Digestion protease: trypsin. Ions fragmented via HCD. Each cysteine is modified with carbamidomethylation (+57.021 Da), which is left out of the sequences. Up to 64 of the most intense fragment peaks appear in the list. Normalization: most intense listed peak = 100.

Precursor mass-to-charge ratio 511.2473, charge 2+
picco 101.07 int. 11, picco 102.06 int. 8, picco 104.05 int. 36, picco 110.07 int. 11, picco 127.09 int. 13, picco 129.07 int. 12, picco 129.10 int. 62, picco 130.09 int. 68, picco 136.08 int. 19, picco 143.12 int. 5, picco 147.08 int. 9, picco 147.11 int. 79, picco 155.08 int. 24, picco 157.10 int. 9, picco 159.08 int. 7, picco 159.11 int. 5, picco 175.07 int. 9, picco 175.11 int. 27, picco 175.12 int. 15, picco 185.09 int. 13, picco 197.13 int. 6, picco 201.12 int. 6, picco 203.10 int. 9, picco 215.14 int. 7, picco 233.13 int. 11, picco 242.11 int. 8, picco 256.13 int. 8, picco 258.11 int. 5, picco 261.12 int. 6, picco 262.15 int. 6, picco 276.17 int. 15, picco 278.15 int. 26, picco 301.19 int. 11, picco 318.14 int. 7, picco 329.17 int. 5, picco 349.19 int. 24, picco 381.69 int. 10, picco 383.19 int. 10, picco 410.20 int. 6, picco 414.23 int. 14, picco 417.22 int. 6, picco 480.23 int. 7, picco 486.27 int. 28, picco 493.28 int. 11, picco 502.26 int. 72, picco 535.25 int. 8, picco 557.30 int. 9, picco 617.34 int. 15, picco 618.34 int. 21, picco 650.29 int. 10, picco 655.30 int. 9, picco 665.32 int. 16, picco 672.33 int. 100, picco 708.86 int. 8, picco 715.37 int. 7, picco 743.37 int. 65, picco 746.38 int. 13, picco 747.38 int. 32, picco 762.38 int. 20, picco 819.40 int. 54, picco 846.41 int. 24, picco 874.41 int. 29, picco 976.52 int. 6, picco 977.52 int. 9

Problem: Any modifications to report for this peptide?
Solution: None to report.

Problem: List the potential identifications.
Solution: TTGPYPETR
Match confidence: highly likely

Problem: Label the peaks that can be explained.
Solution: immonium E 102.06 | immonium Y 136.08 | a2 175.11 | y1 175.12 | b2-H2O 185.09 | b2 203.10 | b3-H2O 242.11 | TGP internal 256.13 | y2 276.17 | GPY internal 318.14 | y6++ 381.69 | y7++ 410.20 | y4 502.26 | y5 665.32 | y6 762.38 | y7 819.40
Apparently also in the isolation window: RLTDADAMK, charge 2, m/z 510.76; its peaks: y1 147.11 | y2 278.15 | y3 349.19 | b4 486.27 | y5 535.25 | b5 557.30 | b6 672.33 | b7 743.37 | b8 874.41